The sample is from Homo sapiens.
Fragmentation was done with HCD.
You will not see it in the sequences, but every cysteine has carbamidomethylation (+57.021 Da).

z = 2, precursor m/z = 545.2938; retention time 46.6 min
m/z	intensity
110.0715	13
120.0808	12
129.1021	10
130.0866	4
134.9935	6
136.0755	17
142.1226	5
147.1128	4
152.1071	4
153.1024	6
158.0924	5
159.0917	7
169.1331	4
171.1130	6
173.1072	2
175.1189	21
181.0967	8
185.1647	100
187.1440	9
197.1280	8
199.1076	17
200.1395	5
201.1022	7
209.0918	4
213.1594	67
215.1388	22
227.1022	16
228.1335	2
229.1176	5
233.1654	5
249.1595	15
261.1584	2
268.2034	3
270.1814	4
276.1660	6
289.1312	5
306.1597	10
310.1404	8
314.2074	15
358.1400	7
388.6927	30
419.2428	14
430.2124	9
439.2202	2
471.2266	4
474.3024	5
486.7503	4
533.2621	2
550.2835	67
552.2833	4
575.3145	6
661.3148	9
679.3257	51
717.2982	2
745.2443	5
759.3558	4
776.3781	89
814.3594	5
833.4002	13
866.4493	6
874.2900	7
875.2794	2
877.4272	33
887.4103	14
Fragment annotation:
- a2, 185.1647
- y6, 776.3781
- y4, 550.2835
- b2, 213.1594
- y5, 679.3257
- y7, 877.4272
- y6^2+, 388.6927
- int. LT, 215.1388
- y1, 175.1189
- int. TP, 199.1076
- int. PE, 227.1022
- b3, 314.2074
- y3, 419.2428
- y2, 306.1597
- y7-18^2+, 430.2124
- y5-18, 661.3148
- int. LT-28, 187.1440
- int. LT-18, 197.1280
- int. TP-18, 181.0967
- int. PEM, 358.1400
- int. TP-28, 171.1130
- y2-17, 289.1312
- y1-17, 158.0924
- y6-17, 759.3558
- int. PE-18, 209.0918
- int. PEML, 471.2266
- y8-18^2+, 486.7503
- y7^2+, 439.2202
- y4-17, 533.2621
Putative peptide: VLTPEMLMR
How sure: 0.99
Mods: none
Formula: C47H84N12O13S2
Calculated mass: 1088.5722 Da
Error: +0.8 ppm
Explained intensity: 74%
Backbone bonds with an ion: 7 of 8
Organism: Homo sapiens
Stretches of unproven order: V1-L2